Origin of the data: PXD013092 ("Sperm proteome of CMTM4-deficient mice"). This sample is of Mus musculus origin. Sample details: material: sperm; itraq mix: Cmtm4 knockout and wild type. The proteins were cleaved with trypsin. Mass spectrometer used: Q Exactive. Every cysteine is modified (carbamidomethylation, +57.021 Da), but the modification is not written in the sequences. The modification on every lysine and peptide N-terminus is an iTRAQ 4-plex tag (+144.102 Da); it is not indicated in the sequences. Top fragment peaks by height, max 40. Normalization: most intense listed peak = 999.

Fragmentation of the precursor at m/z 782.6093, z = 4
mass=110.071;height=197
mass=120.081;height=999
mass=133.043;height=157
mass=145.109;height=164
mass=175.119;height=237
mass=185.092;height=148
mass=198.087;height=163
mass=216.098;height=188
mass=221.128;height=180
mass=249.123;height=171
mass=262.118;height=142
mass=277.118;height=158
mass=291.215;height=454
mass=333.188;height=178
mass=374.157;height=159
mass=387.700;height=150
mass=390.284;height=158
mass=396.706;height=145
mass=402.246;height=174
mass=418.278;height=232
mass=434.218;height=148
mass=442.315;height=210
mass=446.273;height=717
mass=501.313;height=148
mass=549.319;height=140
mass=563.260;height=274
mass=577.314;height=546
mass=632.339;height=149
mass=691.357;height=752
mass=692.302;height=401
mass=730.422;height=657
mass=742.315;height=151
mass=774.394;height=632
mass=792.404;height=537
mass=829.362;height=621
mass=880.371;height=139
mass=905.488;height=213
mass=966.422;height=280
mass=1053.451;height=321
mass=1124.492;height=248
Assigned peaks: 175.119 -> y1 +R; 434.218 -> y3 +CV; 563.260 -> y4 +E; 692.302 -> y5 +E; 829.362 -> y6 +H; 966.422 -> y7 +H; 1053.451 -> y8 +S; 1124.492 -> y9 +A; 742.315 -> y12^2+ +TEE; 880.371 -> y14^2+ +FE; 333.188 -> b2 +ST; 446.273 -> b3 +L; 577.314 -> b4 +M; 691.357 -> b5 +N; 792.404 -> b6 +T; 905.488 -> b7 +L; 774.394 -> b6-H2O; 418.278 -> a3; 549.319 -> a4; 198.087 -> int(NT-H2O); 216.098 -> int(NT); 221.128 -> int(TF-CO); 249.123 -> int(TF); 262.118 -> int(FN); 277.118 -> int(FE); 110.071 -> imm(H); 120.081 -> imm(F); 133.043 -> imm(C(cam)); 145.109 -> tag ion
Peptide matches:
- STLMNTLFNTTFETEEASHHEECVR 0.99
Elemental formula: C129[13C]3H203N36[15N]O47S2
Calculated mass: 3126.4144 Da
Error: -2.0 ppm
Share of listed intensity explained: 78%
Bond coverage: 16 of 24
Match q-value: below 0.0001
Source protein: Septin-8 (Septin8, Q8CHH9)
Location: 58-82
Protein's organism: Mus musculus
Order not shown by the fragments: S1-T2, F8-T11, F12-E13, T14-E16, C23-V24